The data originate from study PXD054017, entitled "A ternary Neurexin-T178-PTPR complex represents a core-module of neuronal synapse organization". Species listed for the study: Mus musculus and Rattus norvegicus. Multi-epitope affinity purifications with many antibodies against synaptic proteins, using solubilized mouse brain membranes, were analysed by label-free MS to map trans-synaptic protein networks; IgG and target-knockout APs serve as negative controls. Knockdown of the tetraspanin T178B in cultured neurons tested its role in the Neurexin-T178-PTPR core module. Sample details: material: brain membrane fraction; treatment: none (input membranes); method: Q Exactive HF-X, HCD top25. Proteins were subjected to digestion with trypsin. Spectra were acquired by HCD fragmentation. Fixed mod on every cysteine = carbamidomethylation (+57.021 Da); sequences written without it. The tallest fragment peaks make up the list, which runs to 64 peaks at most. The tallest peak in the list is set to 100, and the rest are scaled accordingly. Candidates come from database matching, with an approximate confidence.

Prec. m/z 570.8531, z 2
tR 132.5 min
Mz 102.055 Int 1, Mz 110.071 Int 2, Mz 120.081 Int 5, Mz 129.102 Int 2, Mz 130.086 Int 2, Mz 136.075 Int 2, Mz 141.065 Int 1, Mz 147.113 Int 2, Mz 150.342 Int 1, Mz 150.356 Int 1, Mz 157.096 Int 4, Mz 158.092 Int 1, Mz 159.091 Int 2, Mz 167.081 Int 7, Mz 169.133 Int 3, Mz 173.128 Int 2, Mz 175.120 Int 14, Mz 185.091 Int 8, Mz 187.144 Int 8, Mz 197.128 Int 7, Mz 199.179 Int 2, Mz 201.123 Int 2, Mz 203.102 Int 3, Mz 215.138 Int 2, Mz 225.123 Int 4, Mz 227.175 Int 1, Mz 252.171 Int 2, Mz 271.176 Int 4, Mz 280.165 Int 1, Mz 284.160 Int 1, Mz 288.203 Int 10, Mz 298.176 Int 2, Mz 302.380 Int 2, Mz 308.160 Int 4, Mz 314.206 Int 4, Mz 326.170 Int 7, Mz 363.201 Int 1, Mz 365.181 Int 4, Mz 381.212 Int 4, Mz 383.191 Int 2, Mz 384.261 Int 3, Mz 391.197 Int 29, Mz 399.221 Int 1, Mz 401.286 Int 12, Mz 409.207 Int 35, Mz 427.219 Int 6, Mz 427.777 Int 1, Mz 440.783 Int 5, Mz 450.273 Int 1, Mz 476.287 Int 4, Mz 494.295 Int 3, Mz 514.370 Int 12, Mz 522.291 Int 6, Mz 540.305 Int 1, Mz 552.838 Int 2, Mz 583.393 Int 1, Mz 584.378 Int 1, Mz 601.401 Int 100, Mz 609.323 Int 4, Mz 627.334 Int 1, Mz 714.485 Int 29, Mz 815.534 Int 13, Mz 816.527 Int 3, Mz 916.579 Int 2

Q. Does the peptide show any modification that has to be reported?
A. Yes, it carries cyclisation to pyroglutamate on the N-terminus.

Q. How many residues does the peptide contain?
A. 10 residues long.

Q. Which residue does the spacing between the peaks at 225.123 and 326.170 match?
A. Measured gap 101.047 versus residue mass 101.048: a match to threonine (T).

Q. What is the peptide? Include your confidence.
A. (-17.03)-QLTTISLIIR (firm, 99%)

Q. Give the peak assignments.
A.
mz,ion
175.12,y1 +R
288.20,y2 +I
401.29,y3 +I
514.37,y4 +L
601.40,y5 +S
714.49,y6 +I
815.53,y7 +T
916.58,y8 +T
225.12,b2 +(-17.03)-QL
326.17,b3 +T
427.22,b4 +T
540.31,b5 +I
627.33,b6 +S
158.09,y1-NH3
271.18,y2-NH3
384.26,y3-NH3
583.39,y5-H2O
584.38,y5-NH3
308.16,b3-H2O
409.21,b4-H2O
522.29,b5-H2O
609.32,b6-H2O
197.13,a2
298.18,a3
399.22,a4
173.13,int(IS-CO)
185.09,int(TT-H2O)
187.14,int(LT-CO)
199.18,int(LI-CO)
201.12,int(IS)
203.10,int(TT)
215.14,int(LT)
227.18,int(LI)
314.21,int(ISL)
816.53,y7 isotope

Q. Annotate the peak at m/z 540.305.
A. m/z 540.305 represents b5, namely the first 5 residues (QLTTI), charge 1+.